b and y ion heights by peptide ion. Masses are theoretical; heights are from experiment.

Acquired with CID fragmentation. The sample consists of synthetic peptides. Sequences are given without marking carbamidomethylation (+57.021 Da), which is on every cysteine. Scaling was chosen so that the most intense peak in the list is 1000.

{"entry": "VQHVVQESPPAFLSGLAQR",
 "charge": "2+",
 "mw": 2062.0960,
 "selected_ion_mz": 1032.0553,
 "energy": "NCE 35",
 "mz_values": [365.193, 374.215, 464.262, 487.299, 502.762, 530.301, 544.320, 551.288, 563.330, 578.827, 586.807, 631.352, 660.341, 686.865, 691.389, 716.883, 744.436, 750.894, 760.399, 788.910, 800.428, 820.431, 845.452, 849.962, 880.970, 891.505, 907.463, 918.492, 944.999, 962.542, 982.521, 1004.516, 1059.595, 1101.569, 1156.647, 1172.606, 1243.679, 1319.674, 1372.722, 1432.758, 1500.781, 1519.790, 1576.812, 1599.849, 1689.896, 1698.917, 1760.933, 1888.992],
 "intensity_values": [118, 32, 172, 43, 43, 54, 65, 21, 183, 11, 32, 108, 21, 32, 108, 32, 172, 32, 54, 32, 43, 323, 43, 54, 86, 183, 505, 516, 97, 54, 108, 376, 108, 43, 1000, 97, 516, 75, 247, 118, 269, 21, 11, 333, 75, 75, 11, 54],
 "label": ["b3", "y3", "b4", "y4", "b9++", "y10++", "y5", "b10++", "b5", "y11++", "b11++", "y6", "b12++", "y13++", "b6", "b13++", "y7", "y14++", "b14++", "b15++", "y15++", "b7", "b16++", "y16++", "b17++", "y8", "b8", "y17++", "b18++", "y9", "y18++", "b9", "y10", "b10", "y11", "b11", "y12", "b12", "y13", "b13", "y14", "b14", "b15", "y15", "b16", "y16", "b17", "b18"]}

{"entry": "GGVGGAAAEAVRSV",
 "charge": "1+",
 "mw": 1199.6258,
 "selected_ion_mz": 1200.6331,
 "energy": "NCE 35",
 "mz_values": [460.288, 531.325, 660.367, 670.315, 731.405, 741.353, 802.442, 840.421, 873.479, 930.500, 987.522, 996.522, 1083.554, 1086.590, 1143.612],
 "intensity_values": [34, 689, 34, 69, 103, 103, 138, 138, 138, 138, 207, 1000, 517, 172, 34],
 "label": ["y4", "y5", "y6", "b9", "y7", "b10", "y8", "b11", "y9", "y10", "y11", "b12", "b13", "y12", "y13"]}

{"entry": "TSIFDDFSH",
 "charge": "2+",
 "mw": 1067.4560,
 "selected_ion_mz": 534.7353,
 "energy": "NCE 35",
 "mz_values": [189.087, 243.109, 302.171, 390.177, 440.695, 449.239, 484.211, 505.204, 564.266, 620.231, 679.293, 767.299, 826.362, 880.384, 967.416],
 "intensity_values": [120, 30, 100, 50, 390, 90, 30, 110, 50, 360, 30, 1000, 70, 460, 20],
 "label": ["b2", "y2", "b3", "y3", "y7++", "b4", "y8++", "y4", "b5", "y5", "b6", "y6", "b7", "y7", "y8"]}

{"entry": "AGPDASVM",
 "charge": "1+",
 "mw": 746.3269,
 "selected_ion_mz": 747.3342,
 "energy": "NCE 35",
 "mz_values": [341.146, 407.196, 412.183, 499.215, 598.283, 619.276, 676.297],
 "intensity_values": [193, 35, 333, 438, 1000, 368, 35],
 "label": ["b4", "y4", "b5", "b6", "b7", "y6", "y7"]}

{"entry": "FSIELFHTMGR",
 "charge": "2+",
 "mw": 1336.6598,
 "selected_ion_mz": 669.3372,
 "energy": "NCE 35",
 "mz_values": [232.140, 235.108, 301.147, 348.192, 363.181, 431.224, 464.229, 477.234, 495.745, 552.287, 553.771, 590.318, 595.803, 601.287, 737.387, 748.356, 861.440, 874.446, 975.493, 990.483, 1103.567, 1106.534, 1163.555, 1190.599],
 "intensity_values": [90, 70, 20, 30, 170, 50, 540, 140, 50, 490, 30, 170, 340, 810, 70, 1000, 570, 230, 80, 330, 120, 50, 40, 20],
 "label": ["y2", "b2", "y5++", "b3", "y3", "y7++", "y4", "b4", "y8++", "y9++", "b9++", "b5", "y10++", "y5", "b6", "y6", "y7", "b7", "b8", "y8", "y9", "b9", "b10", "y10"]}

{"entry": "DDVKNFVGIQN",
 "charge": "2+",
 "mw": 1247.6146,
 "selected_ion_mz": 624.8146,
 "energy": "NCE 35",
 "mz_values": [231.061, 261.119, 330.130, 360.172, 374.203, 431.225, 438.217, 458.225, 460.253, 494.759, 509.788, 530.293, 558.788, 567.301, 572.267, 677.362, 719.336, 791.405, 818.404, 875.426, 919.500, 988.510, 1018.568, 1116.568],
 "intensity_values": [20, 380, 50, 20, 90, 440, 30, 70, 20, 210, 120, 240, 550, 60, 60, 50, 180, 190, 860, 160, 110, 1000, 50, 130],
 "label": ["b2", "y2", "b3", "b6++", "y3", "y4", "b8++", "b4", "y8++", "b9++", "y9++", "y5", "b10++", "y10++", "b5", "y6", "b6", "y7", "b7", "b8", "y8", "b9", "y9", "b10"]}

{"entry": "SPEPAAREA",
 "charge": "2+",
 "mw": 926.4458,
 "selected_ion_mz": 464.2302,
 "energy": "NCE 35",
 "mz_values": [185.092, 259.140, 307.666, 314.135, 372.188, 375.199, 411.187, 419.706, 420.714, 446.236, 482.225, 517.273, 553.262, 614.326, 743.368],
 "intensity_values": [150, 40, 70, 340, 20, 100, 10, 80, 120, 130, 30, 90, 10, 1000, 130],
 "label": ["b2", "y5++", "y6++", "b3", "y7++", "y3", "b4", "b8++", "y8++", "y4", "b5", "y5", "b6", "y6", "y7"]}

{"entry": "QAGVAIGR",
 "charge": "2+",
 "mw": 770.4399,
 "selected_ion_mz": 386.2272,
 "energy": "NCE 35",
 "mz_values": [175.119, 200.103, 232.140, 257.124, 258.169, 286.679, 345.224, 356.193, 416.262, 515.330, 540.314, 572.352, 643.389],
 "intensity_values": [10, 60, 560, 10, 10, 30, 230, 70, 1000, 20, 10, 150, 10],
 "label": ["y1", "b2", "y2", "b3", "y5++", "y6++", "y3", "b4", "y4", "y5", "b6", "y6", "y7"]}

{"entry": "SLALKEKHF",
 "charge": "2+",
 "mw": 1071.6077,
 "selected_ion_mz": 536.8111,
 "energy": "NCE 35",
 "mz_values": [166.086, 201.123, 257.173, 272.160, 303.145, 385.245, 401.235, 431.240, 436.753, 454.272, 493.295, 513.340, 560.283, 642.382, 688.378, 770.477, 801.462, 872.499, 907.536],
 "intensity_values": [85, 255, 43, 426, 809, 170, 149, 192, 873, 1000, 128, 234, 170, 489, 362, 787, 298, 362, 43],
 "label": ["y1", "b2", "b5++", "b3", "y2", "b4", "y6++", "y3", "y7++", "b8++", "y8++", "b5", "y4", "b6", "y5", "b7", "y6", "y7", "b8"]}

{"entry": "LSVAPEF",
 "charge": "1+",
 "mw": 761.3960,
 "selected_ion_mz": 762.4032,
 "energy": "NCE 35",
 "mz_values": [371.229, 392.182, 463.219, 468.282, 562.287, 597.324],
 "intensity_values": [40, 1000, 130, 10, 30, 80],
 "label": ["b4", "y3", "y4", "b5", "y5", "b6"]}

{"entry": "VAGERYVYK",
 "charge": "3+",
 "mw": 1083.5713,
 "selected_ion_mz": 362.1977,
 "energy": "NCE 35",
 "mz_values": [171.113, 457.740, 469.740, 493.259],
 "intensity_values": [90, 1000, 30, 750],
 "label": ["b2", "y7++", "b8++", "y8++"]}

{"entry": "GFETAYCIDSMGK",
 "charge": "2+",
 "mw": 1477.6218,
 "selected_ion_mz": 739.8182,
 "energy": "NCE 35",
 "mz_values": [334.140, 335.175, 422.207, 435.187, 506.225, 537.234, 573.252, 650.318, 669.288, 711.307, 810.348, 829.319, 942.403, 973.412, 1044.449, 1057.430, 1144.462, 1145.497, 1274.539, 1275.502, 1332.524],
 "intensity_values": [30, 40, 100, 60, 220, 200, 30, 110, 170, 30, 430, 60, 150, 1000, 220, 110, 30, 250, 30, 100, 40],
 "label": ["b3", "y3", "y4", "b4", "b5", "y5", "y10++", "y6", "b6", "y12++", "y7", "b7", "b8", "y8", "y9", "b9", "b10", "y10", "y11", "b11", "b12"]}

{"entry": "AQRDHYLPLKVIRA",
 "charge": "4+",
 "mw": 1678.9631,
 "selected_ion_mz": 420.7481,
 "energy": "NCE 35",
 "mz_values": [200.103, 229.658, 233.834, 236.119, 246.156, 257.789, 293.705, 295.484, 304.649, 327.835, 350.247, 356.204, 358.234, 359.240, 365.530, 386.180, 398.774, 403.920, 408.228, 441.251, 442.263, 442.722, 455.316, 458.309, 471.231, 478.945, 491.249, 494.296, 530.979, 536.847, 547.791, 586.404, 605.377, 608.290, 611.838, 699.488, 740.941, 771.353, 796.540, 884.437, 1094.574],
 "intensity_values": [10, 290, 10, 30, 80, 10, 120, 130, 250, 30, 50, 30, 20, 680, 10, 240, 820, 400, 260, 170, 50, 740, 260, 1000, 140, 30, 790, 180, 80, 570, 670, 190, 20, 80, 150, 20, 40, 30, 40, 230, 30],
 "label": ["b2", "y4++", "y6+++", "b4++", "y2", "b6+++", "y5++", "b7+++", "b5++", "b8+++", "y6++", "b3", "y9+++", "y3", "b9+++", "b6++", "y7++", "y10+++", "b10+++", "b11+++", "y11+++", "b7++", "y8++", "y4", "b4", "b12+++", "b8++", "y12+++", "b13+++", "y9++", "b9++", "y5", "y10++", "b5", "b10++", "y6", "y12++", "b6", "y7", "b7", "b9"]}